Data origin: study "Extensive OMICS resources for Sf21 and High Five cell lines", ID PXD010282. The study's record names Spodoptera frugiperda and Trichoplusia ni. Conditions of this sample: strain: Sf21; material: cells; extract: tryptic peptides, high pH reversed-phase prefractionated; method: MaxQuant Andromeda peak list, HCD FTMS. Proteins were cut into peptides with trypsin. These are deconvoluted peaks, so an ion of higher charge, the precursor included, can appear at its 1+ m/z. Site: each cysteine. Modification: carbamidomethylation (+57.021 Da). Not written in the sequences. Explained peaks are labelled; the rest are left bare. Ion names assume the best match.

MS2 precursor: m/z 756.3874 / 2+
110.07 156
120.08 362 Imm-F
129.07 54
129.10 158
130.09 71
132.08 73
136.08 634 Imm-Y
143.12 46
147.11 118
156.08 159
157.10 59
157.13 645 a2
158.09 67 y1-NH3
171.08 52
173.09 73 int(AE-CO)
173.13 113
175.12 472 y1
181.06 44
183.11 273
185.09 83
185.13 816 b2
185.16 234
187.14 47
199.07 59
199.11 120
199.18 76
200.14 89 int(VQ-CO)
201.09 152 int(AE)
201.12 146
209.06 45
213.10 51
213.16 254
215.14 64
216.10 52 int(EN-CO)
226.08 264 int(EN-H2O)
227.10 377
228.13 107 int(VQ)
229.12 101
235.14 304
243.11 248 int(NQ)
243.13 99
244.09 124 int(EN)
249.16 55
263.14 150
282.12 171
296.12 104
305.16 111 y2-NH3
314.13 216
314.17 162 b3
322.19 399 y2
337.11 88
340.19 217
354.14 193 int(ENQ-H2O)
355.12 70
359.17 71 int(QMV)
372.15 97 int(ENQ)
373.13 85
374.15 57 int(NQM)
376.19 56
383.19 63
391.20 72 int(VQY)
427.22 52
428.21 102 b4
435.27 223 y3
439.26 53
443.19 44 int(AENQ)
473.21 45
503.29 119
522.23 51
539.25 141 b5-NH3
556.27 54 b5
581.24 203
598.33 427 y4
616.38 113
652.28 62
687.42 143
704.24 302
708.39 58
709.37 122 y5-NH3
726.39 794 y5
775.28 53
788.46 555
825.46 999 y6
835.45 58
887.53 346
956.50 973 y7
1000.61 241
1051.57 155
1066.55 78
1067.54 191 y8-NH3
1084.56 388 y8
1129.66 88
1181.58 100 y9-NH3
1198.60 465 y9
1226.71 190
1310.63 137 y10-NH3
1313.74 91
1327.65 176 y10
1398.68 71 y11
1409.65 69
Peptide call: LAENQMVQYIFR [very strong]
Share of listed intensity explained: 58%
Bond coverage: 11 of 11
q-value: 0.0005
Organism: Spodoptera frugiperda
Stretches of unproven order: none